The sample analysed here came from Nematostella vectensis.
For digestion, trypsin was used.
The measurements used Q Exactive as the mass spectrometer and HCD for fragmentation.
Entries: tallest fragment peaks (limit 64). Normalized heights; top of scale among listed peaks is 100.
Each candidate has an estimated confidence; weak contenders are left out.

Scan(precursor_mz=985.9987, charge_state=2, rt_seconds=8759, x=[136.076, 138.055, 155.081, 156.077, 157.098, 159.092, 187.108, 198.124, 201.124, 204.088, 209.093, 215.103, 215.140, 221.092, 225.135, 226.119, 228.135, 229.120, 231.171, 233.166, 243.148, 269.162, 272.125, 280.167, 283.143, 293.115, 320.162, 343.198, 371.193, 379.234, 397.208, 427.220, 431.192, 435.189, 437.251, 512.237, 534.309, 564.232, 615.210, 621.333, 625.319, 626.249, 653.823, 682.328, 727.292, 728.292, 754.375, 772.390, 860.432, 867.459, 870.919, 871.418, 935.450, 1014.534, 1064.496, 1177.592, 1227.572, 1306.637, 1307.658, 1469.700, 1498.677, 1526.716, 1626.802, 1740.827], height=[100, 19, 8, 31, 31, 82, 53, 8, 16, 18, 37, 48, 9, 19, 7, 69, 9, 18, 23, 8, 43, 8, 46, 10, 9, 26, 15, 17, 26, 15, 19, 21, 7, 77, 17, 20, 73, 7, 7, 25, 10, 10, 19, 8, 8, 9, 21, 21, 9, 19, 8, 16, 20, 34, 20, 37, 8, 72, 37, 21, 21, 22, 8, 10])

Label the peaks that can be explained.
y_2 +VL at 231.171; b_2 +NK at 243.148; b_7 at 754.375; b_8 +L at 867.459; b_9 +F at 1014.534; b_10 +Y at 1177.592; b_11 +E at 1306.637; b_11++ at 653.823; b_12 +Y at 1469.700; b_13 +G at 1526.716; b_15 +VD at 1740.827; b_15++ at 870.919; b_2-H2O at 225.135; b_2-NH3 at 226.119; b_6-H2O at 621.333; internal GVD at 272.125; internal YGV at 320.162; internal GVDV at 371.193; internal PGLE at 397.208; internal YGVD at 435.189; internal PGLED at 512.237; internal PGLEDL at 625.319; immonium Y at 136.076; b_15++ 13C at 871.418

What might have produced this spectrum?
NKPGLEDLFYEYGVDVL
Reliability: almost certain, 99%